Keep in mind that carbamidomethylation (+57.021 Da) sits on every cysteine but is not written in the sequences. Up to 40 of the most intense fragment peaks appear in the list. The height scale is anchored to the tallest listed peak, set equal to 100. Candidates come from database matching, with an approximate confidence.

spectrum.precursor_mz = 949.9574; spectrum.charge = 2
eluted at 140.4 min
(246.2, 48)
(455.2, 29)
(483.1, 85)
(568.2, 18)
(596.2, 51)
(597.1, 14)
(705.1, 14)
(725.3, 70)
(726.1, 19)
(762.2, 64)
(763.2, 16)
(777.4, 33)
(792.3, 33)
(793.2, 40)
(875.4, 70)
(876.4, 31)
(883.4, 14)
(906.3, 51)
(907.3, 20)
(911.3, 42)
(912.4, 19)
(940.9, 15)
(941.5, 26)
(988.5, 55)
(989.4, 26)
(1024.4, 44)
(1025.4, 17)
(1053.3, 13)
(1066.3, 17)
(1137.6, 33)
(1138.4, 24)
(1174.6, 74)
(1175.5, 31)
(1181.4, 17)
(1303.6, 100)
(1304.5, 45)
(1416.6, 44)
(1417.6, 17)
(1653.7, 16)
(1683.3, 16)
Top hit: [Gln->pyro-Glu]-QYAHLEWLLGNTEDAR [99%]
Modified residues: cyclisation to pyroglutamate on the N-terminus
Monoisotopic mass: 1897.8959 Da
Share of listed intensity explained: 84%
Protein: Nuclear exosome regulator NRDE2 (Nrde2, Q80XC6)
Residues: 793-808
Organism: Mus musculus
Measured neutral mass: 1897.900 Da
Peak identities: y11 1303.6, b4 483.1, y10 1174.6, b6 725.3, y8 875.4, y7 762.2, y9 988.5, b5 596.2, y2 246.2, y11 isotope 1304.5, y12 1416.6, b8 1024.4, b7 911.3, y13 2+ 777.4, b9 1137.6, y10 isotope 1175.5, y8 isotope 876.4, a4 455.2, y9 isotope 989.4, b9 isotope 1138.4, b6 isotope 726.1, b7 isotope 912.4, a5 568.2, y12 isotope 1417.6, b8 isotope 1025.4, b14 1653.7, y7 isotope 763.2, parent-H2O 2+ 940.9, a7 883.4, b5 isotope 597.1, y6 705.1

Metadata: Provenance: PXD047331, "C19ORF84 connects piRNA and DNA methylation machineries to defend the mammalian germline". Organism: Mus musculus. Proteins were digested with trypsin. Recorded with HCD fragmentation (instrument: Orbitrap Fusion Lumos). Expect fragment mass errors of up to 0.5 m/z.